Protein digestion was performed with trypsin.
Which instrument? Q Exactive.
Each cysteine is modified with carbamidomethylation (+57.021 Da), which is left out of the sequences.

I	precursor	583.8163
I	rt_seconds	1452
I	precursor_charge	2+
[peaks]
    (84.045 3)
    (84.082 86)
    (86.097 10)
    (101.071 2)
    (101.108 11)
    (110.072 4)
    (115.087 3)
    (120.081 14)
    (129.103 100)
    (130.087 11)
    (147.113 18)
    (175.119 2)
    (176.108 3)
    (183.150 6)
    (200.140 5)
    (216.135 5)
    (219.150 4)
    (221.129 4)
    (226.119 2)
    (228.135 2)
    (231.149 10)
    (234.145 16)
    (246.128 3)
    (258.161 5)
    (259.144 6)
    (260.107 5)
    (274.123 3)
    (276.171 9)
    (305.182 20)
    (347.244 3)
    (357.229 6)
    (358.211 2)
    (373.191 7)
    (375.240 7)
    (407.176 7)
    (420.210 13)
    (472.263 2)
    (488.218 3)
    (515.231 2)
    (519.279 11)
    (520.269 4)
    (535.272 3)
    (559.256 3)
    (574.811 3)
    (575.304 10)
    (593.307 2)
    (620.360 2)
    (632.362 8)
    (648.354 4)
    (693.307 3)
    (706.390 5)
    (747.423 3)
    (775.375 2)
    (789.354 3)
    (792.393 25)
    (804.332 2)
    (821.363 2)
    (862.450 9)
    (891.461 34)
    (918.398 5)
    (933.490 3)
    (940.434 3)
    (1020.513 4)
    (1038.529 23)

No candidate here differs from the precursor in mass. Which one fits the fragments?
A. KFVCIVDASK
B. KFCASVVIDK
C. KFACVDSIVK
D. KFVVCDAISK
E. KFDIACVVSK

A, namely KFVCIVDASK. The matched b and y ions number 17 for A, 6 for B, 5 for C, 10 for D and 8 for E.

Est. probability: 0.99
Peak annotations:
129.103 → y(1)-H2O
84.082 → immonium K-NH3
891.461 → y(8)
792.393 → y(7)
1038.529 → y(9)
305.182 → y(3)
147.113 → y(1)
234.145 → y(2)
120.081 → immonium F
420.210 → y(4)
519.279 → y(5)
101.108 → a(1)
130.087 → y(1)-NH3
575.304 → prec-NH3++
86.097 → immonium L/I
276.171 → b(2)
862.450 → b(7)
632.362 → y(6)
373.191 → internal VCI
375.240 → b(3)
407.176 → internal FVC
259.144 → b(2)-NH3
357.229 → b(3)-H2O
260.107 → internal VC
216.135 → y(2)-H2O
258.161 → b(2)-H2O
648.354 → b(5)
1020.513 → b(9)
933.490 → b(8)
574.811 → prec-H2O++
488.218 → internal CIVD
274.123 → internal CI
347.244 → a(3)
246.128 → internal CI-CO
535.272 → b(4)
747.423 → b(6)
472.263 → internal VCIV
620.360 → a(5)
358.211 → b(3)-NH3
Likely co-fragmented peptide: GDIIHGLPQQENESSK, charge 3, m/z 584.62; its peaks: b(6) 593.307, y(6) 693.307, b(7) 706.390, y(7) 821.363